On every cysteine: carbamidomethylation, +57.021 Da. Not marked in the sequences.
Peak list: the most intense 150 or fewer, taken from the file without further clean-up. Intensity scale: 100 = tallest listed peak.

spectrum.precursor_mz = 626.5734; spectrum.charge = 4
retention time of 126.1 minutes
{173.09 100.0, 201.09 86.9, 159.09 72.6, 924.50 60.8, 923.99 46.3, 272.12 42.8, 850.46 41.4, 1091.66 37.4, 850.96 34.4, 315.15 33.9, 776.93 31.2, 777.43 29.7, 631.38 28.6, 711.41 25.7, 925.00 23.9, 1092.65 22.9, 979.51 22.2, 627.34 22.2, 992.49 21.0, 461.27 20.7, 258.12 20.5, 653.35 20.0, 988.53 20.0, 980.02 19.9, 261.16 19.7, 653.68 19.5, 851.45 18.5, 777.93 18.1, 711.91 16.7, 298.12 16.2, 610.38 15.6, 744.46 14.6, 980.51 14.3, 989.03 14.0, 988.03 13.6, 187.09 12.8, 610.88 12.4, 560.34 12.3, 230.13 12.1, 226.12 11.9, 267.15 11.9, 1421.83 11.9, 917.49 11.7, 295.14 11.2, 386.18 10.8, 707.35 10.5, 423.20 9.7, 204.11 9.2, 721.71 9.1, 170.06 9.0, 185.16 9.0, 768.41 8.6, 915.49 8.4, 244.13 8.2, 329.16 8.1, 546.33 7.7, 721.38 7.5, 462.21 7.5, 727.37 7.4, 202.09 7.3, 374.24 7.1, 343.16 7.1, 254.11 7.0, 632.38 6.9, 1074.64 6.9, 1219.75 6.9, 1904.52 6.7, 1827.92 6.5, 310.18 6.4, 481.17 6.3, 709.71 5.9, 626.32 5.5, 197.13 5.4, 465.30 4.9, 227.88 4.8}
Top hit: AEAAWQFFMSDKPLHLAVSLNK
How sure: 0.99
PTMs: none
Chemical formula: C116H175N29O31S
Calculated monoisotopic mass: 2502.2730 Da
Precursor error: -3.4 ppm
Matched intensity: 78%
Backbone bonds with an ion: 16 of 21
Measured neutral mass: 2502.264 Da
Order not fixed by the main ion series: A1-E2, S10-D11, P13-H15, N21-K22
Assignments:
m/z 173.09: a2
m/z 201.09: b2
m/z 159.09: immonium W
m/z 924.50: y16 2+ isotope
m/z 923.99: y16 2+
m/z 272.12: b3
m/z 850.46: y15 2+
m/z 1091.66: y10
m/z 850.96: y15 2+ isotope
m/z 315.15: internal WQ
m/z 776.93: y14 2+
m/z 777.43: y14 2+ isotope
m/z 631.38: y6
m/z 711.41: y13 2+
m/z 925.00: y16 2+ 2nd isotope
m/z 979.51: y17-NH3 2+
m/z 461.27: y4
m/z 258.12: internal AW
m/z 988.53: y17 2+ isotope
m/z 980.02: y17-NH3 2+ isotope
m/z 261.16: y2
m/z 777.93: y14 2+ 2nd isotope
m/z 711.91: y13 2+ isotope
m/z 610.38: y11 2+
m/z 744.46: y7
m/z 989.03: y17 2+ 2nd isotope
m/z 988.03: y17 2+
m/z 610.88: y11 2+ isotope
m/z 560.34: y5
m/z 230.13: internal AW-CO
m/z 267.15: internal FF-CO
m/z 1421.83: y13
m/z 295.14: internal FF
m/z 386.18: internal AWQ
m/z 423.20: internal QFF
m/z 768.41: y20 3+
m/z 915.49: y16-NH3 2+
m/z 244.13: a3
m/z 329.16: internal AAW
m/z 546.33: y10 2+
m/z 202.09: b2 isotope
m/z 374.24: y3
m/z 343.16: b4
m/z 254.11: b3-H2O
m/z 632.38: y6 isotope
m/z 1074.64: y10-NH3
m/z 1219.75: y11
m/z 481.17: internal FMSD

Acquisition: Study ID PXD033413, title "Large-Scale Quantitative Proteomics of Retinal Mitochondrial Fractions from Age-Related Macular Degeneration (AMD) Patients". In terms of species, the sample is from Homo sapiens. Sample conditions: material: retinal pigment epithelium, organelle-enriched fraction; clinical group: no AMD (Minnesota Grading System stage 1). Protein cleavage by trypsin. Recorded on Orbitrap Fusion Lumos.